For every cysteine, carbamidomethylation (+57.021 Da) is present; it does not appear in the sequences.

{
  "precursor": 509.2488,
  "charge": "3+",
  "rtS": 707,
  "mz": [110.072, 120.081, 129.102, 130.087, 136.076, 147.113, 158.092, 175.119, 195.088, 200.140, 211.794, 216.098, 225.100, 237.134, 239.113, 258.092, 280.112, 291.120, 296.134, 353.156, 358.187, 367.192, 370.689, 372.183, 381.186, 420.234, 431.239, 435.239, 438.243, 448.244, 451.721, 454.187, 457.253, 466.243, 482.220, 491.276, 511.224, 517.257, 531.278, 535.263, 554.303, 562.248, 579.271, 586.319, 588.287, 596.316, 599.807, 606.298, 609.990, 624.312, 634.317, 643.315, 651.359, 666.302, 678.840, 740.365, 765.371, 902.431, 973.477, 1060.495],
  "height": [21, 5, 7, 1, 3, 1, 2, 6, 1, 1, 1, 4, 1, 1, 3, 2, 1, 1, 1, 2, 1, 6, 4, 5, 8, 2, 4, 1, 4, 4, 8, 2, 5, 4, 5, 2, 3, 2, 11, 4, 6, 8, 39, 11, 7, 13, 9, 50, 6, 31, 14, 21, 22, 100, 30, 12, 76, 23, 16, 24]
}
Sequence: HTNISAHVSPCFR
Posterior probability: 99%
Mass error: -0.7 ppm; Neutral mass: 1524.725 Da
What each peak is:
666.302  y5+
765.371  y6+
606.298  b6-H2O+
579.271  y4+
624.312  b6+
1060.495  y9+
902.431  y7+
110.072  immonium H
973.477  y8+
596.316  a6+
562.248  y4-NH3+
451.721  y7++
381.186  b7++
175.119  y1+
372.183  b7-H2O++
120.081  immonium F
482.220  y3+
535.263  b5-H2O+
216.098  internal TN
438.243  a4+
466.243  b4+
239.113  b2+
353.156  b3+
158.092  y1-NH3+
258.092  internal PC
237.134  internal HV
296.134  internal SAH

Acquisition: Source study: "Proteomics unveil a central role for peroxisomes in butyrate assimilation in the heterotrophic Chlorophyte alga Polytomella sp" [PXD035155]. Sample organism: Polytomella sp. SAG 198.80. Recorded for this sample: strain: SAG 198.80; material: cells; medium: HBP medium with butyrate (1 gC/L); time: exponential growth phase. Proteins were subjected to digestion with trypsin. The instrument was Q Exactive HF.